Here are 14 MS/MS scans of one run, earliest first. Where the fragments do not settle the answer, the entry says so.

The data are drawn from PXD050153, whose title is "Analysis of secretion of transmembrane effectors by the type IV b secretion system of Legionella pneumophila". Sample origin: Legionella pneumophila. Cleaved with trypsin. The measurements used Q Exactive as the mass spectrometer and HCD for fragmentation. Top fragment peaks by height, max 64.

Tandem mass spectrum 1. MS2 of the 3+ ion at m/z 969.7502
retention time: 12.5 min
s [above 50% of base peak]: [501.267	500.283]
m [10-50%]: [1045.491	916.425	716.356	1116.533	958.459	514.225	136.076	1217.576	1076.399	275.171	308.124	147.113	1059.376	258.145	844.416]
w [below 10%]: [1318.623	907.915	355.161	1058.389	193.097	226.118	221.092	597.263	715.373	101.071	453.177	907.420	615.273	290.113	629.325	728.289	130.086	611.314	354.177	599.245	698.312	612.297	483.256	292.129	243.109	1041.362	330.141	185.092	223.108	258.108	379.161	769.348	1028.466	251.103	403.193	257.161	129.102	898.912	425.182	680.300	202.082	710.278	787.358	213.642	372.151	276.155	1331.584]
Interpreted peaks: Q immonium = 101.07 | y1-H2O = 129.10 | y1-NH3 = 130.09 | Y immonium = 136.08 | y1 = 147.11 | internal PS = 185.09 | a2 = 193.10 | internal NS = 202.08 | b2 = 221.09 | internal YS-CO = 223.11 | internal QP = 226.12 | internal NQ = 243.11 | internal YS = 251.10 | y2-H2O = 257.16 | internal QE = 258.11 | y2-NH3 = 258.15 | y2 = 275.17 | b3-H2O = 290.11 | internal YQ = 292.13 | b3 = 308.12 | internal SNQ = 330.14 | internal QPQ(deam) = 355.16 | internal QEN = 372.15 | internal SYQ = 379.16 | b4-H2O = 453.18 | y4-H2O = 483.26 | y4 = 501.27 | internal PSSGGQ = 514.23 | b5 = 599.25 | y5-NH3 = 612.30 | y5 = 629.33 | b6-H2O = 710.28 | y6 = 716.36 | b6 = 728.29 | y7 = 844.42 | y18-H2O^2 = 907.42 | y18-NH3^2 = 907.92 | y18^2 = 916.43 | y8 = 958.46 | y9-NH3 = 1028.47 | y9 = 1045.49 | b9-H2O = 1058.39 | b9-NH3 = 1059.38 | b9 = 1076.40 | y10 = 1116.53 | y11 = 1217.58 | y12 = 1318.62
Peptide candidates:
- GYSYQENSM(ox)PSSGGQTTASNQSQPQ(deam)QK (likely)
- GYSYQENSM(ox)PSSGGQTTASNQSQ(deam)PQQK (long shot)

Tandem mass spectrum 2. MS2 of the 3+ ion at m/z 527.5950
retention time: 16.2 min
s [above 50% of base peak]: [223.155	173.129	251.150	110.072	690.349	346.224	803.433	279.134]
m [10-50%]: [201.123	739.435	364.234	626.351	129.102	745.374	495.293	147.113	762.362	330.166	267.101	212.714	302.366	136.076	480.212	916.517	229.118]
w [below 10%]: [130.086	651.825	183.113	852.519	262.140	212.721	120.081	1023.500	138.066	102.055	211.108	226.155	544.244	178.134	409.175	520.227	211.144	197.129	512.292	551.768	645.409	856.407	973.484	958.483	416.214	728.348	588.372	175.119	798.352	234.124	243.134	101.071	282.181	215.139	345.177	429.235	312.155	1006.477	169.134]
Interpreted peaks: E immonium = 102.06 | H immonium = 110.07 | Y immonium = 136.08 | a2 = 173.13 | b2-H2O = 183.11 | b2 = 201.12 | y2 = 279.13 | b3-H2O = 312.16 | b3 = 330.17 | b4 = 429.24 | internal PHGNN = 520.23 | b12^2 = 651.83 | y7 = 798.35 | y9-NH3 = 1006.48 | y9 = 1023.50
Peptide candidates:
- SLEVEPKPHGNNPY (likely)

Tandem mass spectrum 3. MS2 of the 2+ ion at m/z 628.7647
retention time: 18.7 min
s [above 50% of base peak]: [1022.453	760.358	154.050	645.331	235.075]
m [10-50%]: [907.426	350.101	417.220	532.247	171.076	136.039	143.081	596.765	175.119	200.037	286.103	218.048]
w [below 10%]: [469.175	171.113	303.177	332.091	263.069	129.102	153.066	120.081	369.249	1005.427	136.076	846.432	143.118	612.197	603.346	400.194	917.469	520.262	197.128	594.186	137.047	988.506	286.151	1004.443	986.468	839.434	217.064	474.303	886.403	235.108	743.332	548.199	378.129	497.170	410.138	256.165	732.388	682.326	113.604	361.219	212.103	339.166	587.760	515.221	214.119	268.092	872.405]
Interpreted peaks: F immonium = 120.08 | b2-CH4SO = 171.08 | y1 = 175.12 | b2-H2O = 217.06 | b2 = 235.08 | internal M(ox)D = 263.07 | b3-CH4SO = 286.10 | y2-NH3 = 286.15 | y2 = 303.18 | b3-H2O = 332.09 | b3 = 350.10 | internal DFD = 378.13 | y3-NH3 = 400.19 | internal M(ox)DF = 410.14 | y3 = 417.22 | a4 = 469.18 | b4 = 497.17 | y4-NH3 = 515.22 | y4 = 532.25 | b5-CH4SO = 548.20 | b5-H2O = 594.19 | precursor-CH4SO^2 = 596.77 | b5 = 612.20 | y5 = 645.33 | y6-NH3 = 743.33 | y6 = 760.36 | y7 = 907.43 | y8-H2O = 1004.44 | y8-NH3 = 1005.43 | y8 = 1022.45
Peptide candidates:
- SM(ox)DFDLDNQR (near certain)

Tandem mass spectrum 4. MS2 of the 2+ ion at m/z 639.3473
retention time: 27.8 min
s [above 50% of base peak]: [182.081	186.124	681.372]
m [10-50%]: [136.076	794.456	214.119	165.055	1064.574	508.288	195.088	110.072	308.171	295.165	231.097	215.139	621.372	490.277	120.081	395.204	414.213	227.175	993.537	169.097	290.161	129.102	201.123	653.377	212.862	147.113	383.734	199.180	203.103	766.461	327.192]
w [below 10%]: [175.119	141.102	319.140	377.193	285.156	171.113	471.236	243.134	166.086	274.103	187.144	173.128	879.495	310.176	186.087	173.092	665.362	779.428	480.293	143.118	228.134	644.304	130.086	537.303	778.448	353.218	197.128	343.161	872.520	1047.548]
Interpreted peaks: y1-H2O = 129.10 | y1-NH3 = 130.09 | Y immonium = 136.08 | y1 = 147.11 | a2 = 186.12 | b2 = 214.12 | b3 = 285.16 | y2 = 310.18 | y4 = 537.30 | y5 = 665.36 | y6 = 778.45 | y7 = 879.50 | y8 = 993.54 | y9-NH3 = 1047.55 | y9 = 1064.57
Peptide candidates:
- NVANTLQNIYK (near certain)

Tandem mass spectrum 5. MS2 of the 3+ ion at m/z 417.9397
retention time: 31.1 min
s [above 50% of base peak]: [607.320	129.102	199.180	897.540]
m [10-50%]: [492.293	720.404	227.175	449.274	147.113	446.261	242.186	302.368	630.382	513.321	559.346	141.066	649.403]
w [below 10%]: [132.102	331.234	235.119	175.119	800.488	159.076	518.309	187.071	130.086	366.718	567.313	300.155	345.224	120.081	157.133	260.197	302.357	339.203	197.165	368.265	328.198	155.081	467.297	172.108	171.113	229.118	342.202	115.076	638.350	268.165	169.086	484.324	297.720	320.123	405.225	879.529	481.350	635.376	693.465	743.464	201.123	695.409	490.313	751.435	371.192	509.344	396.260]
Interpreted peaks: y1-H2O = 129.10 | y1-NH3 = 130.09 | y1 = 147.11 | a2 = 199.18 | b2 = 227.18 | y2-H2O = 242.19 | y2 = 260.20 | internal PGL = 268.17 | internal ALD = 300.16 | y3 = 331.23 | internal PGLA = 339.20 | internal ALDA = 371.19 | internal LKPG = 396.26 | y4 = 446.26 | y9^2 = 449.27 | a5 = 481.35 | b5 = 509.34 | y10^2 = 513.32 | y5 = 559.35 | internal PGLALD = 567.31 | y6 = 630.38 | b7 = 693.47 | y7 = 743.46 | y8 = 800.49 | y9-H2O = 879.53 | y9 = 897.54
Peptide candidates:
- ILKPGLALDALK (toss-up)
- ILKPGLALDAIK (toss-up)

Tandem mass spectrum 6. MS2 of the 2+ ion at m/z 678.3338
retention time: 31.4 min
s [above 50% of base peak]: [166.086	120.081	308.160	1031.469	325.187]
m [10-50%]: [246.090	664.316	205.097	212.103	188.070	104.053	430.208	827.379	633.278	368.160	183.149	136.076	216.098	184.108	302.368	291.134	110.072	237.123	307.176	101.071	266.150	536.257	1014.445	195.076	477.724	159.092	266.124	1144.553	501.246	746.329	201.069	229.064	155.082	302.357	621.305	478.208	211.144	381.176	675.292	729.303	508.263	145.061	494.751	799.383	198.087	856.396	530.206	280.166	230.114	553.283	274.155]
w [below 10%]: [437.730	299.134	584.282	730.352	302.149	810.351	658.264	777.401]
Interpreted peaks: Q immonium = 101.07 | H immonium = 110.07 | Y immonium = 136.08 | W immonium = 159.09 | a2 = 184.11 | b2-NH3 = 195.08 | y1 = 205.10 | b2 = 212.10 | b3-H2O = 307.18 | b3-NH3 = 308.16 | b3 = 325.19 | y2 = 368.16 | y3-H2O = 478.21 | b9^2 = 494.75 | y10^2 = 621.31 | y4 = 633.28 | y8-NH3 = 1014.45 | y8 = 1031.47 | y9 = 1144.55
Peptide candidates:
- NPIGNNLHQYW (very likely)

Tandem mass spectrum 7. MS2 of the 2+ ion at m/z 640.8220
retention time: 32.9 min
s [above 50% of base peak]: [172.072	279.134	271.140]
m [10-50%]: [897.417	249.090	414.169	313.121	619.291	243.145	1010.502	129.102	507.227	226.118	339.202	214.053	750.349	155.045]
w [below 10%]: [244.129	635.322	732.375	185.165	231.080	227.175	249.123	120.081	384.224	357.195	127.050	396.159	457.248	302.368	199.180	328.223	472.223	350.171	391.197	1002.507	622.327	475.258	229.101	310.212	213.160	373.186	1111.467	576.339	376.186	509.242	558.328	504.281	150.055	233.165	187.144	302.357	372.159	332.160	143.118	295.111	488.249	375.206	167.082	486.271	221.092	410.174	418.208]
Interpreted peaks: F immonium = 120.08 | b2-NH3 = 155.05 | b2 = 172.07 | internal VI-CO = 185.17 | internal VI = 213.16 | internal PM = 229.10 | a3 = 243.15 | internal DK = 244.13 | b3 = 271.14 | y2 = 279.13 | internal KPM = 357.20 | internal IFD = 376.19 | b4 = 384.22 | internal FDK = 391.20 | y3 = 410.17 | internal DKPM = 472.22 | internal VIFD = 475.26 | internal FDKP = 488.25 | internal IFDK = 504.28 | y4 = 507.23 | y5 = 635.32 | y6 = 750.35 | y7 = 897.42 | b9 = 1002.51 | y8 = 1010.50
Peptide candidates:
- GNVIFDKPMPY (near certain)

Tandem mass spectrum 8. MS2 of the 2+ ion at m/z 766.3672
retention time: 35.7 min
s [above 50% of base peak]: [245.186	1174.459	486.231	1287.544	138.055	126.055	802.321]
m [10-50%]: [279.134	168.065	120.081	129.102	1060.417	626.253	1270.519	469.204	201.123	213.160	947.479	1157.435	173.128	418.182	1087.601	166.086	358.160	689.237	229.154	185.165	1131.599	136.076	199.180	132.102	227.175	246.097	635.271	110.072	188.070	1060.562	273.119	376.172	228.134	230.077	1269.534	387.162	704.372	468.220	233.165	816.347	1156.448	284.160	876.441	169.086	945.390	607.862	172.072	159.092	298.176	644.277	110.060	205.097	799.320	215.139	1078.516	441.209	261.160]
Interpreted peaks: y1 = 132.10 | b2 = 172.07 | y2-H2O = 227.18 | y2 = 245.19 | b3 = 273.12 | b4 = 387.16 | b5-H2O = 468.22 | b5-NH3 = 469.20 | b5 = 486.23 | b8-NH3 = 799.32 | b8 = 816.35 | b9 = 945.39 | b10 = 1060.42 | b11-H2O = 1156.45 | b11-NH3 = 1157.44 | b11 = 1174.46 | b12-H2O = 1269.53 | b12-NH3 = 1270.52 | b12 = 1287.54
Peptide candidates:
- NGTNVSNEEDNLIL (near certain)

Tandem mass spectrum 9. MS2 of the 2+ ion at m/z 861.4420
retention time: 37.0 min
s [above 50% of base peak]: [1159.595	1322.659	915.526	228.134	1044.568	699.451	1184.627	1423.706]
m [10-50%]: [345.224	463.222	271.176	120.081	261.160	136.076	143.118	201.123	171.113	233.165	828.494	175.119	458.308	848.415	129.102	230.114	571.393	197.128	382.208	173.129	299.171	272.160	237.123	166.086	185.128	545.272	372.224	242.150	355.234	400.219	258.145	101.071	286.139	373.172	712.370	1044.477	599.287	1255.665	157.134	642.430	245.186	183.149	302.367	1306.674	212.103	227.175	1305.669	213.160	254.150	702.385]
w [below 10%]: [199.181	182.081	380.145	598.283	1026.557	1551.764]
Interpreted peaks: Y immonium = 136.08 | a2 = 143.12 | internal AL-CO = 157.13 | b2 = 171.11 | y1 = 175.12 | internal AL = 185.13 | internal LL-CO = 199.18 | internal GAT-H2O = 212.10 | internal LL = 227.18 | b3 = 228.13 | internal GAT = 230.11 | internal LGA = 242.15 | y2-NH3 = 271.18 | b4 = 299.17 | y3 = 345.22 | internal GALL = 355.23 | a5 = 372.22 | internal TYD = 380.15 | b5-H2O = 382.21 | b5 = 400.22 | y4 = 458.31 | b6-H2O = 545.27 | y5 = 571.39 | y6 = 642.43 | y7 = 699.45 | y8 = 828.49 | y9 = 915.53 | y10-H2O = 1026.56 | y10 = 1044.57 | y11 = 1159.60 | y12 = 1322.66 | y13 = 1423.71 | y15 = 1551.76
Peptide candidates:
- GLGATYDESEGALLGIR (near certain)

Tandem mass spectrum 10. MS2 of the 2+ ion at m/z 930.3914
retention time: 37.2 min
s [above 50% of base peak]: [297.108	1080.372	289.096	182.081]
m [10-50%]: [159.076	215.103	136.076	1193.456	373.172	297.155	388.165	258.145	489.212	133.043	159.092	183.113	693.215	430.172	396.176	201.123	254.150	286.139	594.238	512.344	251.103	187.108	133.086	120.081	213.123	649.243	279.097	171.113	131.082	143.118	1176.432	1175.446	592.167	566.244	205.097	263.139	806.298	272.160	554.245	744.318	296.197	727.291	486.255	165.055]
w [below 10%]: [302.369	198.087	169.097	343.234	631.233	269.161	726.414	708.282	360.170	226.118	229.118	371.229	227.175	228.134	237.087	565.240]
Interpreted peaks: C(cam) immonium = 133.04 | Y immonium = 136.08 | y1 = 182.08 | internal ISA-H2O = 254.15 | internal SAV = 258.15 | internal ISA = 272.16 | y2-H2O = 279.10 | internal AVD = 286.14 | b3 = 289.10 | y2 = 297.11 | a4 = 360.17 | internal ISAV = 371.23 | internal SAVD = 373.17 | b4 = 388.17 | y3 = 396.18 | b5 = 489.21 | y5 = 554.25 | b6-H2O = 631.23 | b6 = 649.24 | b10 = 1080.37 | b11-H2O = 1175.45 | b11-NH3 = 1176.43 | b11 = 1193.46
Peptide candidates:
- GAC(cam)VTC(cam)SDNDIISAVDY (near certain)

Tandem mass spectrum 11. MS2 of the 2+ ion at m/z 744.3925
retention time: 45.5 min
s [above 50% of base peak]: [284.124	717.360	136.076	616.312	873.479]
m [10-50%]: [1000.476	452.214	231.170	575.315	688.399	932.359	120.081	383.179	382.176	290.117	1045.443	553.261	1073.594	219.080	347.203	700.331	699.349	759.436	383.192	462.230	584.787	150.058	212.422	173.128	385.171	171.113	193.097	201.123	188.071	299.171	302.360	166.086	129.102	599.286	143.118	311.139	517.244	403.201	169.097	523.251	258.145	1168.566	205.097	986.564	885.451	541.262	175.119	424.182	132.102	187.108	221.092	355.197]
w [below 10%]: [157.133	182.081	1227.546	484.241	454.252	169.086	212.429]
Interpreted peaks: y1 = 132.10 | b2 = 219.08 | y2 = 231.17 | internal VSA = 258.15 | internal PAD = 284.12 | b3 = 290.12 | internal ALN = 299.17 | internal PADV = 383.19 | internal TPAD = 385.17 | b4 = 403.20 | b5 = 517.24 | internal PADVSA = 541.26 | b6-NH3 = 599.29 | b6 = 616.31 | b7-H2O = 699.35 | b7-NH3 = 700.33 | b7 = 717.36 | b9 = 885.45 | b10 = 1000.48 | b12-H2O = 1168.57
Peptide candidates:
- M(ox)AALNVTPADVSAVL (near certain)

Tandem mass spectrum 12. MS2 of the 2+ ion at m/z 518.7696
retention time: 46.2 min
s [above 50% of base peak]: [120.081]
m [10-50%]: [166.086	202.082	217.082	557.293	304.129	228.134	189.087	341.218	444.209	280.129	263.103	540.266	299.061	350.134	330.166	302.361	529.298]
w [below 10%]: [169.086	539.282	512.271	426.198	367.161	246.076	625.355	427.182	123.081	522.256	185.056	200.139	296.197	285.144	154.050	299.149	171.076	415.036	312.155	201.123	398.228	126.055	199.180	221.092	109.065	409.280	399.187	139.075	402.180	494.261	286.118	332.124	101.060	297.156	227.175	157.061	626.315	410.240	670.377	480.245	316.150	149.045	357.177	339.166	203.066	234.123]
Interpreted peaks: F immonium = 120.08 | y1 = 166.09 | a2 = 189.09 | internal LI-CO = 199.18 | internal LN-CO = 200.14 | internal IS = 201.12 | internal SN = 202.08 | b2 = 217.08 | internal LI = 227.18 | internal LN = 228.13 | y2-NH3 = 263.10 | y2 = 280.13 | b3-H2O = 312.16 | b3 = 330.17 | internal ELN-H2O = 339.17 | internal LNL = 341.22 | y3-NH3 = 350.13 | internal ELN = 357.18 | y3 = 367.16 | b4-H2O = 426.20 | b4-NH3 = 427.18 | b4 = 444.21 | y4 = 480.25 | a5 = 529.30 | b5-H2O = 539.28 | b5-NH3 = 540.27 | b5 = 557.29 | b6 = 670.38
Peptide candidates:
- SELNLISNF (near certain)

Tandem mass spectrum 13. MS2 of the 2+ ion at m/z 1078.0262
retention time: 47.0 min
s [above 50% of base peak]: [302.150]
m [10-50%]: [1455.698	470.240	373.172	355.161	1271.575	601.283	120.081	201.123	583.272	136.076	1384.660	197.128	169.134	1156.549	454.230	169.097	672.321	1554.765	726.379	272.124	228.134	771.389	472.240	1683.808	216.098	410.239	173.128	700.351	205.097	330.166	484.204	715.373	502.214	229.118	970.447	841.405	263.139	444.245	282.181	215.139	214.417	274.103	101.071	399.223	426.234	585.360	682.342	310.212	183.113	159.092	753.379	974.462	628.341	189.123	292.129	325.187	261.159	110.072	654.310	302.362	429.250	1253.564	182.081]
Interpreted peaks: H immonium = 110.07 | internal TV-CO = 173.13 | internal TV-H2O = 183.11 | internal TL-H2O = 197.13 | internal TV = 201.12 | internal TL = 215.14 | internal VE = 229.12 | b3 = 272.12 | internal GDT = 274.10 | internal TVE = 330.17 | b4-H2O = 355.16 | b4 = 373.17 | internal VEVA = 399.22 | a5 = 444.25 | b5-H2O = 454.23 | b5 = 472.24 | b6-H2O = 583.27 | b6 = 601.28 | b7-H2O = 682.34 | b7 = 700.35 | y7 = 726.38 | b8-H2O = 753.38 | b8 = 771.39 | y8 = 841.41 | y9 = 970.45 | y11 = 1156.55 | y12-H2O = 1253.56 | y12 = 1271.58 | y13 = 1384.66 | y14 = 1455.70 | y15 = 1554.77 | y16 = 1683.81
Peptide candidates:
- VGDTVEVALDSVEDGHGETLL (near certain)

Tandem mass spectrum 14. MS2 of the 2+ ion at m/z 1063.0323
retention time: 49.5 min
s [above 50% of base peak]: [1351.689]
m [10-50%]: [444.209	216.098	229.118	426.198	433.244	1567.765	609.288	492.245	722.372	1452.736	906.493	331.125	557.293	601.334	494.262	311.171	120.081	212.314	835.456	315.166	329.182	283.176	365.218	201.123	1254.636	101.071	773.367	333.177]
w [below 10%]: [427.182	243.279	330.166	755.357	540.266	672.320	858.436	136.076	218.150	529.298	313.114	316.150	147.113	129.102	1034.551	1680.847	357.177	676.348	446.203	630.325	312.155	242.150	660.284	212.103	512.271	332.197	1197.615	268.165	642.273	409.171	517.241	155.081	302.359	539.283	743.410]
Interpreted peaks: Q immonium = 101.07 | F immonium = 120.08 | y1-H2O = 129.10 | Y immonium = 136.08 | y1 = 147.11 | internal PG = 155.08 | a2 = 201.12 | internal SQ = 216.10 | y2 = 218.15 | b2 = 229.12 | internal QL = 242.15 | internal SQL-H2O = 311.17 | internal LDT-H2O = 312.16 | internal DSQ-H2O = 313.11 | b3 = 316.15 | internal SQL = 329.18 | internal LDT = 330.17 | internal DSQ = 331.13 | internal QLD = 357.18 | y3 = 365.22 | b4-H2O = 426.20 | b4-NH3 = 427.18 | b4 = 444.21 | internal PGYQ = 446.20 | y4 = 494.26 | internal PGYQA = 517.24 | a5 = 529.30 | b5-H2O = 539.28 | b5-NH3 = 540.27 | b5 = 557.29 | y5 = 609.29 | internal PGYQAL = 630.33 | b6 = 672.32 | y12^2 = 676.35 | y6 = 722.37 | b7-H2O = 755.36 | b7 = 773.37 | y7 = 835.46 | y8 = 906.49 | y9 = 1034.55 | y10 = 1197.62 | y11 = 1254.64 | y12 = 1351.69 | y13 = 1452.74 | y14 = 1567.77 | y15 = 1680.85
Peptide candidates:
- LDSQLDTPGYQALLDEFAK with an M+1 precursor (near certain)